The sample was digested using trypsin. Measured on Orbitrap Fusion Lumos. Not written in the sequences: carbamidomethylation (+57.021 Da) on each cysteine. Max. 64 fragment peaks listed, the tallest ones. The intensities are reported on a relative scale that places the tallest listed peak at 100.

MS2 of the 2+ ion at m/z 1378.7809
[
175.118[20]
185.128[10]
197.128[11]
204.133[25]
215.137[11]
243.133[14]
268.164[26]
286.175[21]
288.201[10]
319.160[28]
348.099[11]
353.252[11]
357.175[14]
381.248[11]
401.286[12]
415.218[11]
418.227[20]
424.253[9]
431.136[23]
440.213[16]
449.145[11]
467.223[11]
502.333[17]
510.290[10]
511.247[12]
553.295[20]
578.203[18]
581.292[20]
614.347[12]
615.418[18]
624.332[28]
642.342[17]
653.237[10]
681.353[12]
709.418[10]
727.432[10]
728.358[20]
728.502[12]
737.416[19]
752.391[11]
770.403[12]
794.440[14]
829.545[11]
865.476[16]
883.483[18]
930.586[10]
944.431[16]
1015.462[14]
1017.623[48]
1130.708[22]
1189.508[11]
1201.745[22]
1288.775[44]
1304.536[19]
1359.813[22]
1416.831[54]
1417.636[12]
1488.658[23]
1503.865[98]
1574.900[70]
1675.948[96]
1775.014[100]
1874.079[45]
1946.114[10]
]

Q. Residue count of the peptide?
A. Peptide length = 29 residues.

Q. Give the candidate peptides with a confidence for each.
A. LATLEGGIGAVVTASGASAISTTLLTLLR (99%)

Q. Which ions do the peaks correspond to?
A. 175.118 y1; 185.128 b2; 197.128 int TL-H2O; 215.137 int TL; 243.133 int LE; 268.164 b3-H2O; 286.175 b3; 288.201 y2; 357.175 int LEGG; 381.248 b4-H2O; 401.286 y3; 415.218 int ATLE; 502.333 y4; 510.290 b5-H2O; 614.347 a7; 615.418 y5; 624.332 b7-H2O; 642.342 b7; 728.502 y6; 737.416 b8-H2O; 794.440 b9-H2O; 829.545 y7; 865.476 b10-H2O; 883.483 b10; 930.586 y8; 1017.623 y9; 1130.708 y10; 1201.745 y11; 1288.775 y12; 1359.813 y13; 1416.831 y14; 1503.865 y15; 1574.900 y16; 1675.948 y17; 1775.014 y18; 1874.079 y19